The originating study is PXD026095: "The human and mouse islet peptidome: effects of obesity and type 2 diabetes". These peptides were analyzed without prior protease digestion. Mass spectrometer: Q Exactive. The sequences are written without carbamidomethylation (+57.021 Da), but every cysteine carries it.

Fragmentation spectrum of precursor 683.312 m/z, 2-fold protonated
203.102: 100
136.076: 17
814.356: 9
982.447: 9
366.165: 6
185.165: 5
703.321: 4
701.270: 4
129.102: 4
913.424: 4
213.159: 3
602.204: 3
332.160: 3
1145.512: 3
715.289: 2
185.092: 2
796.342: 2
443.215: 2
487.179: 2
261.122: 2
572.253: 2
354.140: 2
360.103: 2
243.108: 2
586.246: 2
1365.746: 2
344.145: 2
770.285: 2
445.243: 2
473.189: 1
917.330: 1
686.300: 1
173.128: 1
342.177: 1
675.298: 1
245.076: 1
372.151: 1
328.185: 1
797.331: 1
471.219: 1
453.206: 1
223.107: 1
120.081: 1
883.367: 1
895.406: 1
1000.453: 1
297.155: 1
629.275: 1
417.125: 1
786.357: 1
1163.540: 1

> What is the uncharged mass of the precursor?
Take the m/z, subtract 1.00728, multiply what remains by 2, and you get 1364.609 Da.

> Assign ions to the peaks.
| m/z | ion |
|---|---|
| 203.10 | y2 +PS |
| 366.17 | y3 +Y |
| 453.21 | y4 +S |
| 213.16 | b2 +VL |
| 328.19 | b3 +D |
| 443.22 | b4 +D |
| 572.25 | b5 +E |
| 629.28 | b6 +G |
| 686.30 | b7 +G |
| 814.36 | b8 +Q |
| 913.42 | b9 +V |
| 1000.45 | b10 +S |
| 185.09 | y2-H2O |
| 796.34 | b8-H2O |
| 797.33 | b8-NH3 |
| 895.41 | b9-H2O |
| 982.45 | b10-H2O |
| 1145.51 | b11-H2O |
| 185.17 | a2 |
| 786.36 | a8 |
| 243.11 | internal-GGQ |
| 245.08 | internal-DE |
| 261.12 | internal-YP |
| 342.18 | internal-GGQV |
| 344.15 | internal-LDD |
| 360.10 | internal-DDE |
| 372.15 | internal-EGGQ |
| 417.13 | internal-DDEG |
| 473.19 | internal-LDDE |
| 136.08 | imm Y |

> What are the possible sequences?
1. VLDDEGGQVSYPS (prob. 99%)

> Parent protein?
Catenin delta-1 (CTNND1, O60716, Homo sapiens), residues 952 to 964.